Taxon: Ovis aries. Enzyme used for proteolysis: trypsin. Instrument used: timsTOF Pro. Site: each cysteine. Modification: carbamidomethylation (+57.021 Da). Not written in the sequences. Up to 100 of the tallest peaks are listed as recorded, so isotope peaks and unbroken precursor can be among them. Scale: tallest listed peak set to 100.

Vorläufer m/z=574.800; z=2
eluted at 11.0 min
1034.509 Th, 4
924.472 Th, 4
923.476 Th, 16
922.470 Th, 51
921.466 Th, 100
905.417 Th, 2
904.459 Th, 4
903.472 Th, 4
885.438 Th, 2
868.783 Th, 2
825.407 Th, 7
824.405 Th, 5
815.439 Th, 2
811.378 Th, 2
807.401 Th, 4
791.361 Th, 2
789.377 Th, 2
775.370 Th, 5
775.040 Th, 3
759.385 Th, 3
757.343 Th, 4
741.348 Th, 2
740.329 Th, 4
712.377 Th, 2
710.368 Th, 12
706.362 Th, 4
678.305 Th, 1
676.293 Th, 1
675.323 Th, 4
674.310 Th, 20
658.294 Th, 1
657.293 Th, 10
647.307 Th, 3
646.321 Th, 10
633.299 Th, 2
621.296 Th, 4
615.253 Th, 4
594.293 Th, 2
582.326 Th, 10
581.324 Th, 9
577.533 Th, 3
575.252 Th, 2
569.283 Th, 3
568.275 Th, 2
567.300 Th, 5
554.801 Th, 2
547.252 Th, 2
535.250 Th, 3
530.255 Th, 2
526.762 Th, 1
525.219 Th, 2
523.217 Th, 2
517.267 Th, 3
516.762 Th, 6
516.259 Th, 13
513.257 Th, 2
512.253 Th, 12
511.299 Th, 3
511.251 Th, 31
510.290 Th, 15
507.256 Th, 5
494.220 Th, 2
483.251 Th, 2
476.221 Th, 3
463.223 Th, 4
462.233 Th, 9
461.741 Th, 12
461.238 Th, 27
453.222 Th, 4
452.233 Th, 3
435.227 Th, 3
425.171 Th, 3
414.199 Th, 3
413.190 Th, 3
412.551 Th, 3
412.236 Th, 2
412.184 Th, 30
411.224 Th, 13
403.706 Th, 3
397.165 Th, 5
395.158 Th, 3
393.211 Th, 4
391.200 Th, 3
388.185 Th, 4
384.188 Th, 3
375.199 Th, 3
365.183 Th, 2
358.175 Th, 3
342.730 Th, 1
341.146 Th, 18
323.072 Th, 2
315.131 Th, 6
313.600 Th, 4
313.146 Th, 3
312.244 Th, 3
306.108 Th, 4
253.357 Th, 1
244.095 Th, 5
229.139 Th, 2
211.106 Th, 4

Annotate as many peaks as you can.
y8 (921.47), y8 iso1 (922.47), PNEAV internal (511.25), PNEA internal (412.18), y8^2 (461.24), PNEAVY internal (674.31), PNE internal (341.15), y8 iso2 (923.48), y4 (510.29), y3 (411.22), y9-18^2 (516.26), y6 (710.37), y8^2 iso1 (461.74), PNEAV internal iso1 (512.25), y5 (581.32), y9-18^2 iso1 (516.76), NEA internal (315.13), y7 (824.41), y8-18 (903.47), y3-18 (393.21), y8 iso3 (924.47), b6-18 (621.30), b2-17 (211.11), y7-17 (807.40), y7-18^2 (403.71), PNEA internal iso1 (413.19), y9-18^2 iso2 (517.27), NEAV internal (414.20), y8-18^2 (452.23), b5 (568.28), PNEAV internal iso2 (513.26)

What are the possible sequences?
VQPNEAVYTK - confident, 99%

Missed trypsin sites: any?
There are none.

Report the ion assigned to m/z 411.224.
m/z 411.224 corresponds to y3, i.e. the last 3 residues (YTK), charge 1+.

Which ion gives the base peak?
m/z 921.466 corresponds to y8, i.e. the last 8 residues (PNEAVYTK), charge 1+.